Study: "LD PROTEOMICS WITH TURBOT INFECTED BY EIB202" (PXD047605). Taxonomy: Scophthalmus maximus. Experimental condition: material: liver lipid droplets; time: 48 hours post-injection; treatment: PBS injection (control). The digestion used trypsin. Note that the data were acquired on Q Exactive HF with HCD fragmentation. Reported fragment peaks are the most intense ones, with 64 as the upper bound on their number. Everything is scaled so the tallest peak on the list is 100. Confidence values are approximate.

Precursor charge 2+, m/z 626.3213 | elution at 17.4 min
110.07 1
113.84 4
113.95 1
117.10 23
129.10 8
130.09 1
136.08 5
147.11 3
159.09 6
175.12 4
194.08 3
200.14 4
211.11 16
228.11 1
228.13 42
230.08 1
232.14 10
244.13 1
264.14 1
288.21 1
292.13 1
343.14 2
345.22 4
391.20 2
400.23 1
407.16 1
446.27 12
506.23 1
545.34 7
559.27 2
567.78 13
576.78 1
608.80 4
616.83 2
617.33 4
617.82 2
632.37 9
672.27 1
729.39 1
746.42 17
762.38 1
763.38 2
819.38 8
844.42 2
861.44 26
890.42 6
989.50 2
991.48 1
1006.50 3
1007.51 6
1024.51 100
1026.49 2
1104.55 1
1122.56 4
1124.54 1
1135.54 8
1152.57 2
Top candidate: VQYDNSVTIGR - 99%
Calculated monoisotopic mass: 1250.6255 Da; Mass error: +2.0 ppm; Bonds covered: 10 of 10; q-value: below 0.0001; Observed mass: 1250.628 Da
Matched peaks: 175.12: y1+; 232.14: y2+; 345.22: y3+; 446.27: y4+; 545.34: y5+; 632.37: y6+; 746.42: y7+; 861.44: y8+; 1024.51: y9+; 1152.57: y10+; 576.78: y10++; 228.13: b2+; 391.20: b3+; 506.23: b4+; 729.39: y7-NH3+; 844.42: y8-NH3+; 1006.50: y9-H2O+; 1135.54: y10-NH3+; 567.78: y10-H2O++; 211.11: b2-NH3+; 200.14: a2+; 264.14: int(QY-CO); 292.13: int(QY); 407.16: int(QYD); 136.08: immonium Y